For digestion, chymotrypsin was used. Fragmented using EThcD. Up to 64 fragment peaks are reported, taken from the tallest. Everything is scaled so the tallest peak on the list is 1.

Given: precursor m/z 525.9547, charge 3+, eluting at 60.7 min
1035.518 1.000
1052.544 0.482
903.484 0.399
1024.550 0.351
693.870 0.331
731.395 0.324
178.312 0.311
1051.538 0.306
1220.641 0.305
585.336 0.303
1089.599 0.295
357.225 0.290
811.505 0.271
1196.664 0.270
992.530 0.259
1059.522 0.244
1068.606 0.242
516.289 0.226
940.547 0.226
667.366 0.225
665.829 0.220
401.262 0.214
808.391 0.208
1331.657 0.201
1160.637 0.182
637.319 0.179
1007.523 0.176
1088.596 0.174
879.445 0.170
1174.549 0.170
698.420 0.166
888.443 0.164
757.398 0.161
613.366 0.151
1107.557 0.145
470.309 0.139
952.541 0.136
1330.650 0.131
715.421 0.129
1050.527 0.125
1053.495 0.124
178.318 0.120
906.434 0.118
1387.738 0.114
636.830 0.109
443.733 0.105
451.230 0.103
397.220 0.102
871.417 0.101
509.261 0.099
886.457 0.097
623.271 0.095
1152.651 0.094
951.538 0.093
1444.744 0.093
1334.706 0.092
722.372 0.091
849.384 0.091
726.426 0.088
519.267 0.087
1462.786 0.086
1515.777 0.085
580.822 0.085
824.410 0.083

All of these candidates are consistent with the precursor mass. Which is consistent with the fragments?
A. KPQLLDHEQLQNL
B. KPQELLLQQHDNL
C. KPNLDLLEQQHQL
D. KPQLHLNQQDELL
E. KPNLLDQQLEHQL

C. Count of matched b, y, c and z ions: 3 for A, 4 for B, 18 for C, 4 for D and 12 for E.

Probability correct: 98%
Assignments:
y3: 397.22
z4: 509.26
z5: 637.32
z7: 879.45
z8: 992.53
z9: 1107.56
z10: 1220.64
b12: 1444.74
c3: 357.23
c4: 470.31
c5: 585.34
c6: 698.42
c7: 811.51
c8: 940.55
c9: 1068.61
c10: 1196.66
c11^2+: 667.37
c12^2+: 731.40